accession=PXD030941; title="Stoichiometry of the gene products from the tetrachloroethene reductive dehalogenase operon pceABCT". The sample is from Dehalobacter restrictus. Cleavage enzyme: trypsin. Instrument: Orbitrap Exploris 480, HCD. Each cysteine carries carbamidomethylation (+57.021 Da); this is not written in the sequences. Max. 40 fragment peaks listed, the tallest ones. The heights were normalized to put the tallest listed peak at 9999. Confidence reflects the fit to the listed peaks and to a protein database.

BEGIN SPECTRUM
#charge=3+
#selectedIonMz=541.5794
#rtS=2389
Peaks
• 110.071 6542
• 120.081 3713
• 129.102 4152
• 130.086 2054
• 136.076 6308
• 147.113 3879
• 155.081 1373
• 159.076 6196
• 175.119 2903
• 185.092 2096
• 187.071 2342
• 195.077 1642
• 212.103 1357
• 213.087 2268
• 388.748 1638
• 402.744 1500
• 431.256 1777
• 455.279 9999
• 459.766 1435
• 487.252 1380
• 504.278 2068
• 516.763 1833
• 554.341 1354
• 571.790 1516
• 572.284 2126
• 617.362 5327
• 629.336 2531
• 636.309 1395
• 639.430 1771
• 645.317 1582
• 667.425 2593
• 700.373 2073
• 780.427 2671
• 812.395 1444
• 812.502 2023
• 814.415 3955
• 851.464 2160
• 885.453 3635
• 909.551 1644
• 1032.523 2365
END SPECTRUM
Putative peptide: DAM[+15.9949]EQFANANRPDK
Confidence: 99%
Molecular formula: C66H103N21O25S
Error: +0.6 ppm
Cleavages seen: 8 of 13
Observed mass: 1621.716 Da
Residues the ladder does not order: D1-A2, E4-Q5, N10-D13
Fragment matches:
a2 159.076
y1-H2O 129.102
y7 814.415
y1 147.113
Imm-F 120.081
y8 885.453
y5 629.336
y9 1032.523
b2 187.071
y10-NH3 2+ 572.284
y6 700.373
y1-NH3 130.086
y9 2+ 516.763
y11 2+ 645.317
y10-H2O 2+ 571.790
y11-H2O 2+ 636.309